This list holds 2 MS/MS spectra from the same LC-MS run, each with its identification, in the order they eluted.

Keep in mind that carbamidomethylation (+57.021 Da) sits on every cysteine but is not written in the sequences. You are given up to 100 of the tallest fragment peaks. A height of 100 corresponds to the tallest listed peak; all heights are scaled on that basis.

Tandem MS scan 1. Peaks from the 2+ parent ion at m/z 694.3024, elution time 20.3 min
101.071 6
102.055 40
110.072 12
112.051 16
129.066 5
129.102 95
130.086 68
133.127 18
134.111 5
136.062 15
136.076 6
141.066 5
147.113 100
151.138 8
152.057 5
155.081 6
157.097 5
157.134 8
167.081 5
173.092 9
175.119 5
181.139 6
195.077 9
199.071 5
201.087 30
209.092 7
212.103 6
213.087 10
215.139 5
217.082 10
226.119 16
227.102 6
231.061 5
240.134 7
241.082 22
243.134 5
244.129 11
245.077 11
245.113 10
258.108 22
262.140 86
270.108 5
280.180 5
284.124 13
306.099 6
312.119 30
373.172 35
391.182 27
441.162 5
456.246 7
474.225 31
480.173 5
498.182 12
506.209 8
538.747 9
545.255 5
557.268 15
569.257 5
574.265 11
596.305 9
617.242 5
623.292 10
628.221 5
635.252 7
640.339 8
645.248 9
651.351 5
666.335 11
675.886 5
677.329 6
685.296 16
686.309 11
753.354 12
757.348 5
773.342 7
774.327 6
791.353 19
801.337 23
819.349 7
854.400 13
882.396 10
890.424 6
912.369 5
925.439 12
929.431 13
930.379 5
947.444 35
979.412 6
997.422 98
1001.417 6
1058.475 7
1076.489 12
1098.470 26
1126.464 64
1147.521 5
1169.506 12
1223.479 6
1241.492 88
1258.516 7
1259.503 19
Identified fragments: 147.11 (y1), 262.14 (y2), 391.18 (y3), 506.21 (y4), 635.25 (y5), 791.35 (y6), 890.42 (y7), 947.44 (y8), 474.23 (y8(2+)), 1076.49 (y9), 538.75 (y9(2+)), 1147.52 (y10), 574.27 (y10(2+)), 241.08 (b2), 312.12 (b3), 441.16 (b4), 498.18 (b5), 753.35 (b7), 882.40 (b8), 997.42 (b9), 1126.46 (b10), 1241.49 (b11), 129.10 (y1-18), 130.09 (y1-17), 244.13 (y2-18), 245.11 (y2-17), 373.17 (y3-18), 617.24 (y5-18), 773.34 (y6-18), 774.33 (y6-17), 929.43 (y8-18), 1058.48 (y9-18), 480.17 (b5-18), 979.41 (b9-18), 1223.48 (b11-18), 213.09 (a2), 284.12 (a3), 854.40 (a8), 1098.47 (a10), 685.30 (parent-18(2+)), 157.10 (internal GV), 173.09 (internal EA-28), 201.09 (internal EA), 217.08 (internal ED-28), 245.08 (internal ED), 258.11 (internal AEG), 101.07 (imm. Q), 102.06 (imm. E)
Peptide matches:
* [Gln->pyro-Glu]-QEAEGVREDEDK, probability 0.99
Formula: C55H86N16O26

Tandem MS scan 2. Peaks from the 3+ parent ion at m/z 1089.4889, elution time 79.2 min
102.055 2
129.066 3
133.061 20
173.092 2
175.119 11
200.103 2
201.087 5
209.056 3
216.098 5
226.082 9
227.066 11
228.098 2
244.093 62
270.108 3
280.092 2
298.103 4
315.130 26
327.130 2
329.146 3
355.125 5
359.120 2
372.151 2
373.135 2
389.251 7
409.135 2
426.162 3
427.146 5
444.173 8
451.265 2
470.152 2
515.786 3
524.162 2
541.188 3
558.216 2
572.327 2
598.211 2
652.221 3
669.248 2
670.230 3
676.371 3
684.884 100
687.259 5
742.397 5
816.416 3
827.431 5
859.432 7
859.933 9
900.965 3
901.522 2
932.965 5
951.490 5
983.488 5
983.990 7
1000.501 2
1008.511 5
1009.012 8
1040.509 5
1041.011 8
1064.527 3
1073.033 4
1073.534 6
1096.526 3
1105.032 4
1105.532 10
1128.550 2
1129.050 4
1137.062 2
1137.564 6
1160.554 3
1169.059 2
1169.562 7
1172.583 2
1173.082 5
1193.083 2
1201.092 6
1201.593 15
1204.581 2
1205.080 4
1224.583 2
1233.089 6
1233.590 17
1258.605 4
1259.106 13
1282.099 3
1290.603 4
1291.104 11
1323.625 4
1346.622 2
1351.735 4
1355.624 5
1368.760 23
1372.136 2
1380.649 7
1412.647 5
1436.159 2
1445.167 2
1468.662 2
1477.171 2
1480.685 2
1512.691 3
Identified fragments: 175.12 (y1), 389.25 (y3), 901.52 (y7), 451.27 (y7(2+)), 515.79 (y8(2+)), 572.33 (y9(2+)), 1368.76 (y11), 684.88 (y11(2+)), 742.40 (y12(2+)), 859.43 (y14(2+)), 932.97 (y15(2+)), 983.49 (y16(2+)), 1040.51 (y17(2+)), 1105.03 (y18(2+)), 1169.06 (y19(2+)), 1204.58 (y20(2+)), 1233.09 (y21(2+)), 1290.60 (y22(2+)), 244.09 (b2), 315.13 (b3), 444.17 (b4), 558.22 (b5), 687.26 (b6), 1351.74 (y11-17), 676.37 (y11-17(2+)), 827.43 (y14-64(2+)), 900.97 (y15-64(2+)), 951.49 (y16-64(2+)), 1008.51 (y17-64(2+)), 1073.03 (y18-64(2+)), 1096.53 (y18-17(2+)), 1137.06 (y19-64(2+)), 1160.55 (y19-17(2+)), 1172.58 (y20-64(2+)), 1201.09 (y21-64(2+)), 1224.58 (y21-17(2+)), 1258.61 (y22-64(2+)), 1282.10 (y22-17(2+)), 1346.62 (y23-17(2+)), 226.08 (b2-18), 227.07 (b2-17), 298.10 (b3-17), 426.16 (b4-18), 427.15 (b4-17), 541.19 (b5-17), 669.25 (b6-18), 670.23 (b6-17), 216.10 (a2), 129.07 (internal GA), 173.09 (internal AE-28), 200.10 (internal QA), 201.09 (internal AE), 329.15 (internal QAE), 355.13 (internal ENE-18), 359.12 (internal NED), 372.15 (internal QEN), 373.14 (internal ENE), 102.06 (imm. E), 859.93 (y14(2+)+i), 983.99 (y16(2+)+i), 1009.01 (y17-64(2+)+i), 1041.01 (y17(2+)+i), 1073.53 (y18-64(2+)+i), 1105.53 (y18(2+)+i), 1137.56 (y19-64(2+)+i), 1173.08 (y20-64(2+)+i), 1201.59 (y21-64(2+)+i), 1205.08 (y20(2+)+i), 1233.59 (y21(2+)+i), 1291.10 (y22(2+)+i)
Peptide matches:
* DQAENEDGAQENTFSM[Oxidation]DPQLERQVETIR, probability 0.99
Formula: C132H208N40O55S

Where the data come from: The sample comes from Homo sapiens. The sample: material: T lymphocyte nuclei; extract: TiO2 phosphopeptide enrichment; silac mix: resting vs IL-2 stimulated 5 min. Enzyme: trypsin. The experiment used HCD for fragmentation.